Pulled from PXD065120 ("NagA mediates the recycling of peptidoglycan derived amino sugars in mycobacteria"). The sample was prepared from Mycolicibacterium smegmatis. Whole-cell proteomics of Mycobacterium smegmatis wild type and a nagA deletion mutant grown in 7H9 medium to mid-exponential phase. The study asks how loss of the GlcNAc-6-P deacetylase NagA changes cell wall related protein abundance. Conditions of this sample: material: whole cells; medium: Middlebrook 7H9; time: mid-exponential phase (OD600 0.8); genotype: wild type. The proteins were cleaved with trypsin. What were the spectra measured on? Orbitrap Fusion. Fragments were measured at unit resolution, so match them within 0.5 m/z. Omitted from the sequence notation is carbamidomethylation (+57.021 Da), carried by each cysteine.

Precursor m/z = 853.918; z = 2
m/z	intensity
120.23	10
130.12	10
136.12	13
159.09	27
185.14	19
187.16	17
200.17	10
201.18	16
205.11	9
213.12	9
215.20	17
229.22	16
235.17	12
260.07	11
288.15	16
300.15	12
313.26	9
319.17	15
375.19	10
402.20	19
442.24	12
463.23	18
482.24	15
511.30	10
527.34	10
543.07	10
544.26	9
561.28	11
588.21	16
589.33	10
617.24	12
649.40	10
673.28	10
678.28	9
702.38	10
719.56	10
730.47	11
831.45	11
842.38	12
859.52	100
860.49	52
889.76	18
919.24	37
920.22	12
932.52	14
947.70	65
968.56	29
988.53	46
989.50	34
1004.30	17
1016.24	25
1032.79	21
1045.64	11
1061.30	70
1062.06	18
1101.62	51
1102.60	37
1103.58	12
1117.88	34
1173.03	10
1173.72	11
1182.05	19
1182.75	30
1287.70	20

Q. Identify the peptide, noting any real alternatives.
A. FGNTWLEPLWNSSR
Confidence: very strong, 99%

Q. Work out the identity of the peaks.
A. immonium W = 159.09; b2-H2O = 187.16; b2 = 205.11; b3 = 319.17; b4-H2O = 402.20; y4 = 463.23; b5-H2O = 588.21; y5 = 649.40; b6-NH3 = 702.38; b7-NH3 = 831.45; y7 = 859.52; y7 M+1 = 860.49; y8 = 988.53; y8 M+1 = 989.50; y9 = 1101.62; y9 M+1 = 1102.60; y10 = 1287.70

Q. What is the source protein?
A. Glucose-6-phosphate 1-dehydrogenase (zwf, A0QP90), residues 199 to 212.

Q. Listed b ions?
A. b2 and b3.